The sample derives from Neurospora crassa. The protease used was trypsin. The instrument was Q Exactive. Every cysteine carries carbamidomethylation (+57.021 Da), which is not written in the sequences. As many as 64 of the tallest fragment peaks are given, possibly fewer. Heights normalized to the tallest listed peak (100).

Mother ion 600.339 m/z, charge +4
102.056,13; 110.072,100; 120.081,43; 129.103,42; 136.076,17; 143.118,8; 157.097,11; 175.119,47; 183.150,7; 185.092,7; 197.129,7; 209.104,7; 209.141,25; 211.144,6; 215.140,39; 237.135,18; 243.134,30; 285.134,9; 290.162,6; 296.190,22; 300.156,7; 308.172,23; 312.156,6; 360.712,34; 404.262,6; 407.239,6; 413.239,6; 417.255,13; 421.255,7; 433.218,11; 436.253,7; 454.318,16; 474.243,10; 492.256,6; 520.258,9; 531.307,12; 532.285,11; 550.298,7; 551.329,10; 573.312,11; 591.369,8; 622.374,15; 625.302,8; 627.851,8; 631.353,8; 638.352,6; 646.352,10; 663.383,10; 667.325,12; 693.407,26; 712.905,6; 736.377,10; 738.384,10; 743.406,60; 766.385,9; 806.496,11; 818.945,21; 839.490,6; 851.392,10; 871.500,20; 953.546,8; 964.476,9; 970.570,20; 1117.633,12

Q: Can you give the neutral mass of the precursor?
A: Taking the proton mass 1.00728 off the m/z and then multiplying by 4 gives 2397.327 Da.

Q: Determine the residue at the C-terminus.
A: R (arginine).

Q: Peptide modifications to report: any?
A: No, none.

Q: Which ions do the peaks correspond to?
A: 175.12 (y1 +R) | 646.35 (y6) | 743.41 (y7 +P) | 871.50 (y8 +K) | 436.25 (y8(2+)) | 970.57 (y9 +V) | 1117.63 (y10 +F) | 627.85 (y11(2+) +H) | 712.91 (y13(2+) +VA) | 818.95 (y15(2+) +PD) | 243.13 (b2 +IE) | 413.24 (b4 +IG) | 663.38 (b6 +IH) | 953.55 (y9-NH3) | 421.26 (b8-H2O(2+)) | 215.14 (a2) | 197.13 (int(VP)) | 209.10 (int(AH)) | 209.14 (int(HV-CO)) | 237.14 (int(HV)) | 285.13 (int(HF)) | 300.16 (int(EIG)) | 308.17 (int(GIH)) | 312.16 (int(VPD)) | 407.24 (int(GIHV)) | 667.33 (int(PDVAHF)) | 102.06 (imm(E)) | 110.07 (imm(H)) | 120.08 (imm(F))

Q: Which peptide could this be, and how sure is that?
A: IEIGIHVPDVAHFVKPGSLVDR, firm

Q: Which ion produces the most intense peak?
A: m/z 110.072 is imm(H): the immonium ion of histidine.

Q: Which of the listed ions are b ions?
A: b2, b4 and b6.

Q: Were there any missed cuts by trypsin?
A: Zero missed sites.

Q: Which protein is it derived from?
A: Cell wall biogenesis protein phosphatase Ssd1 (gul-1, Q1K842), residues 775 to 796.